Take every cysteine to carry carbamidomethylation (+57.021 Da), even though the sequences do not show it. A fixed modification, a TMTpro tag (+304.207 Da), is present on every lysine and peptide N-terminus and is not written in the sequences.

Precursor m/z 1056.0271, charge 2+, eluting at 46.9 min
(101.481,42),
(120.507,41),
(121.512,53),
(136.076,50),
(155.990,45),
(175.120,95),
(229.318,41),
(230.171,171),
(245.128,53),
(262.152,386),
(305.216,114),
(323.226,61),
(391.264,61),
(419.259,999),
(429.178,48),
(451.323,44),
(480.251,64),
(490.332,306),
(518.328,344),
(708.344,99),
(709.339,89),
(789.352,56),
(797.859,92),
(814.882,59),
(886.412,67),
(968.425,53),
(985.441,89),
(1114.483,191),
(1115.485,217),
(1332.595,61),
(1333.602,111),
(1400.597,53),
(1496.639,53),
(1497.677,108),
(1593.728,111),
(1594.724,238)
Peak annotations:
175.120: y(1)+
262.152: y(2)+
985.441: y(8)+
1114.483: y(9)+
1593.728: y(14)+
419.259: b(1)+
518.328: b(2)+
245.128: y(2)-NH3+
391.264: a(1)+
490.332: a(2)+
136.076: immonium Y
305.216: intact tag
1115.485: y(9)+ iso1
Sequence: NVPPGLDEYNPFSDSR 0.99
Calculated monoisotopic mass: 2110.0292 Da
Protein: Secretory carrier-associated membrane protein 1 (Scamp1, Q8K021)
Species: Mus musculus
Precursor neutral mass: 2110.040 Da
Order not shown by the fragments: P3-D7, Y9-D14

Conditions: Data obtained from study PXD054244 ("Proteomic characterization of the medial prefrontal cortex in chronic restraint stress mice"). Origin (species): Mus musculus. Experimental condition: material: medial prefrontal cortex. Protein cleavage by trypsin. The instrument was Orbitrap Fusion Lumos.